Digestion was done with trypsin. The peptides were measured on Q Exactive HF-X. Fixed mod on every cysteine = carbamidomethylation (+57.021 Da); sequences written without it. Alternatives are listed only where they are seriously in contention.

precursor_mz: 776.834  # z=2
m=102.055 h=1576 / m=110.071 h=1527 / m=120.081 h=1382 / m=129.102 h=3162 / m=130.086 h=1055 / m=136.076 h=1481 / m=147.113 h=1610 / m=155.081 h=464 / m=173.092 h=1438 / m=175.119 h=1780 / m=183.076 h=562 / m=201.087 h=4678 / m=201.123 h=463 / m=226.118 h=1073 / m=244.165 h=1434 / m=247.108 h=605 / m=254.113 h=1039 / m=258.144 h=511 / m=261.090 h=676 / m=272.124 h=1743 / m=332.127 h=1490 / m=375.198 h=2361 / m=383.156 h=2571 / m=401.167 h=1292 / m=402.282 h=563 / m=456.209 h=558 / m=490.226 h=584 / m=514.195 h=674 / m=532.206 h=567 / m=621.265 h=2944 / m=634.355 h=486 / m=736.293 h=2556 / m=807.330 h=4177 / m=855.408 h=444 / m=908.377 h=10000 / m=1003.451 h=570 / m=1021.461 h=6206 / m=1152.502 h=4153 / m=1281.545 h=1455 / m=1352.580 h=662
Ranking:
1. EAAEMLTADMDAER | 0.99
Mods: none
Molecular formula: C61H101N17O26S2
Monoisotopic mass: 1551.6545 Da
Annotation: 102.055 -> a1; 173.092 -> a2; 175.119 -> y1; 183.076 -> b2-H2O; 201.087 -> b2; 254.113 -> b3-H2O; 261.090 -> internal EM; 272.124 -> b3; 332.127 -> internal AEM; 375.198 -> y3; 383.156 -> b4-H2O; 401.167 -> b4; 490.226 -> y4; 514.195 -> b5-H2O; 532.206 -> b5; 621.265 -> y5; 736.293 -> y6; 807.330 -> y7; 908.377 -> y8; 1003.451 -> y9-H2O; 1021.461 -> y9; 1152.502 -> y10; 1281.545 -> y11; 1352.580 -> y12